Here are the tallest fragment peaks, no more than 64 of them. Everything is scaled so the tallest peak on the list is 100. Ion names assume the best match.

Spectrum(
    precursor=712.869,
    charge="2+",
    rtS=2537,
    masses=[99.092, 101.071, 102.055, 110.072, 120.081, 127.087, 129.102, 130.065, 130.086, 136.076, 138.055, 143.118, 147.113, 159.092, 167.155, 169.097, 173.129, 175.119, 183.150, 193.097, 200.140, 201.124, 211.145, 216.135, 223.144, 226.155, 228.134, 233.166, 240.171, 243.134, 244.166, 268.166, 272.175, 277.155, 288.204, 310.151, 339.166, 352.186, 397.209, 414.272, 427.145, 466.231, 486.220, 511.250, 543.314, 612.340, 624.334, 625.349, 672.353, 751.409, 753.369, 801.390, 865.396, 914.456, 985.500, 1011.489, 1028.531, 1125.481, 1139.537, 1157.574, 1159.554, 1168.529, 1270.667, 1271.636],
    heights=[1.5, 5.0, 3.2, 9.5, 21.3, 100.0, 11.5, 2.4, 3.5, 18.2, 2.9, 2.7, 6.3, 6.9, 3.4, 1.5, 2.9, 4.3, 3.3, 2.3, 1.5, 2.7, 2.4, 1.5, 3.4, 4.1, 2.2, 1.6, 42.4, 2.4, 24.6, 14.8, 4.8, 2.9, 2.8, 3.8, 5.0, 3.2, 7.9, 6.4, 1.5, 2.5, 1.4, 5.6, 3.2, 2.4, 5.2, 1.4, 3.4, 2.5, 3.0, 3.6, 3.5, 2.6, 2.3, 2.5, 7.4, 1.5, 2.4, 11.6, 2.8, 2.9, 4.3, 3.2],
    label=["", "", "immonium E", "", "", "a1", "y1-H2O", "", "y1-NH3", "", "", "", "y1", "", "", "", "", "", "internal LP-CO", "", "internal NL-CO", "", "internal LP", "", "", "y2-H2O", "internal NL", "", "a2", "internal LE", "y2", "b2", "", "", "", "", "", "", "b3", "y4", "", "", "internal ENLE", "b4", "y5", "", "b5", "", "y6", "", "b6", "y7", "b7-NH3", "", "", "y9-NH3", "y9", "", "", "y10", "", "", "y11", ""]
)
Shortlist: {"[+57.0215]-PLENLEEEGLPK": "85%"}
Modified residues: carbamidomethylation on the N-terminus
Elemental formula: C62H101N15O23
Share of listed intensity explained: 67%
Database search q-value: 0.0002
Residues the ladder does not order: G9-L10

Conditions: The sample was sourced from Homo sapiens. Paclitaxel-arrested 293T cells lysed, anti-FLAG immunoprecipitation, SDS-PAGE, in-gel tryptic digestion; nano-LC C18 120 min gradient, Q Exactive HF-X DDA, ion trap CID MS/MS; Sequest HT/Proteome Discoverer and SAINT scoring. Sample details: strain: HEK293T; material: cells; treatment: paclitaxel (mitotic arrest); time: mitosis; medium: DMEM with 10% fetal bovine serum; extract: anti-FLAG immunoprecipitation, in-gel digest. For digestion, trypsin was used. Note that fragmentation was by HCD.